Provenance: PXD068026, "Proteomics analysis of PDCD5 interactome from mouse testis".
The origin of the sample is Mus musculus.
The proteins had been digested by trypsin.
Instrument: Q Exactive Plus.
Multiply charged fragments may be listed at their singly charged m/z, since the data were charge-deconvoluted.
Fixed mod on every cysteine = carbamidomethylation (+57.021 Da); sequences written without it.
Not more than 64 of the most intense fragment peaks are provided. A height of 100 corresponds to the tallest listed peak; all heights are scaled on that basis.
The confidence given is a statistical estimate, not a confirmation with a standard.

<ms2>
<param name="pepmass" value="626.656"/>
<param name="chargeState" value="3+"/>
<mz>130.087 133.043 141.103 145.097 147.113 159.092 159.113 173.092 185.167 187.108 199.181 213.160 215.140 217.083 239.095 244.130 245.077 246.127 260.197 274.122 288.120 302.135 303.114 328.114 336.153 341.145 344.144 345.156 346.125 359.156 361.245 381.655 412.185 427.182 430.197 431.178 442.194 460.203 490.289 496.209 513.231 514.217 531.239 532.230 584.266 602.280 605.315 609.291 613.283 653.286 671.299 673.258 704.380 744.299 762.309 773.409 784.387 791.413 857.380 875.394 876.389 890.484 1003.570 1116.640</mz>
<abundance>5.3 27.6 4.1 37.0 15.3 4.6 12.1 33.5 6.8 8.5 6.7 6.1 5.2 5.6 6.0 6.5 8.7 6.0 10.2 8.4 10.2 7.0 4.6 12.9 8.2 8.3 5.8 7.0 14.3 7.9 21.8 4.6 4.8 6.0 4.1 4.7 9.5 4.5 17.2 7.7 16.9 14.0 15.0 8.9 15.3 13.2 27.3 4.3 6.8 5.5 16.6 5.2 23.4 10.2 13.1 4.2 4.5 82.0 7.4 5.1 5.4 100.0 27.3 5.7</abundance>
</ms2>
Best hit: TAASEAACLIVSVDETIK
Est. probability: 0.99
Formula: C79H136N20O30S
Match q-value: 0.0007
Source protein: T-complex protein 1 subunit eta (Cct7, P80313)
Protein positions: 504-521
Precursor neutral mass: 1876.946 Da
Stretches of unproven order: T1-A2, S4-E5
Identified fragments:
ion	m/z
y1-NH3	130.087
immonium C(cam)	133.043
a2	145.097
y1	147.113
int. VS-CO	159.113
b2	173.092
int. IV-CO	185.167
int. VS	187.108
int. IV	213.160
int. TI	215.140
int. SE	217.083
b3	244.130
int. DE	245.077
int. CL-CO	246.127
y2	260.197
int. CL	274.122
int. ASE	288.120
int. SVD	302.135
int. AAC	303.114
int. DET-H2O	328.114
int. VDE	344.144
int. ACL	345.156
int. DET	346.125
int. AASE	359.156
y3	361.245
int. SVDE	431.178
b5-H2O	442.194
b5	460.203
y4	490.289
b6-H2O	513.231
b6	531.239
b7-H2O	584.266
b7	602.280
y5	605.315
y6	704.380
b8-H2O	744.299
b8	762.309
y7-H2O	773.409
y7	791.413
b9-H2O	857.380
b9	875.394
y8	890.484
y9	1003.570
y10	1116.640